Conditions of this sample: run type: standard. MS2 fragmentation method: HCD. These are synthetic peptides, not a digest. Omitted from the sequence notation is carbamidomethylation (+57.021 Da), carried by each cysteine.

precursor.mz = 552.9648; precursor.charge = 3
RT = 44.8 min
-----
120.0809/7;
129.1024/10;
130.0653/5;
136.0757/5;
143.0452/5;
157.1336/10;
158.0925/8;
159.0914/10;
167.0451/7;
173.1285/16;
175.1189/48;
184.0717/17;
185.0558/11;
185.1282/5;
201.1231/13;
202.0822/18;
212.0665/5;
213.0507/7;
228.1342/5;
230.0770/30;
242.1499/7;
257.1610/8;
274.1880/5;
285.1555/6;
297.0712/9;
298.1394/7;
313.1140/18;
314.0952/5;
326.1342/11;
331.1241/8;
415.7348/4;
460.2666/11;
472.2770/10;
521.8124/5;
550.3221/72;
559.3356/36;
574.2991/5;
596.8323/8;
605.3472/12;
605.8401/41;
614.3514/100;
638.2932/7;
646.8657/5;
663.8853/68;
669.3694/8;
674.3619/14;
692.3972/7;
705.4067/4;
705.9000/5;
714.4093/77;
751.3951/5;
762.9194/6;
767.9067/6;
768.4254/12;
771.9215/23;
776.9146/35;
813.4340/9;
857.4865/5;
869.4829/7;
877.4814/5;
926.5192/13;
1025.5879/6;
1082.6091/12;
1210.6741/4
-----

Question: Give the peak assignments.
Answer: 175.1189 is y1 +R, 274.1880 is y2 +V, 460.2666 is y3 +W, 559.3356 is y4 +V, 674.3619 is y5 +D, 415.7348 is y6^2 +R, 472.2770 is y7^2 +L, 521.8124 is y8^2 +V, 550.3221 is y9^2 +G, 614.3514 is y10^2 +Q, 663.8853 is y11^2 +V, 714.4093 is y12^2 +T, 771.9215 is y13^2 +D, 230.0770 is b2 +ND, 331.1241 is b3 +T, 158.0925 is y1-NH3, 257.1610 is y2-NH3, 813.4340 is y6-NH3, 926.5192 is y7-NH3, 1025.5879 is y8-NH3, 1082.6091 is y9-NH3, 1210.6741 is y10-NH3, 605.3472 is y10-H2O^2, 605.8401 is y10-NH3^2, 705.4067 is y12-H2O^2, 705.9000 is y12-NH3^2, 762.9194 is y13-H2O^2, 212.0665 is b2-H2O, 213.0507 is b2-NH3, 313.1140 is b3-H2O, 314.0952 is b3-NH3, 202.0822 is a2, 173.1285 is internal TV-CO, 201.1231 is internal TV, 228.1342 is internal VQ, 285.1555 is internal VQG, 159.0914 is imm. W

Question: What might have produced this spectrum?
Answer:
* NDTVQGVLRDVWVR | 99%

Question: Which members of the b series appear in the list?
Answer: b2 and b3.

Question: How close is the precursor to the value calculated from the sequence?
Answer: m/z (calc) = 552.9654; error = -1.1 ppm.

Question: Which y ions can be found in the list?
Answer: y1, y2, y3, y4, y5, y6, y7, y8, y9, y10, y11, y12 and y13.

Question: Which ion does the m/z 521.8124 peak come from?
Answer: It is y8^2 at m/z 521.8124: the last 8 residues (VLRDVWVR), charge 2+.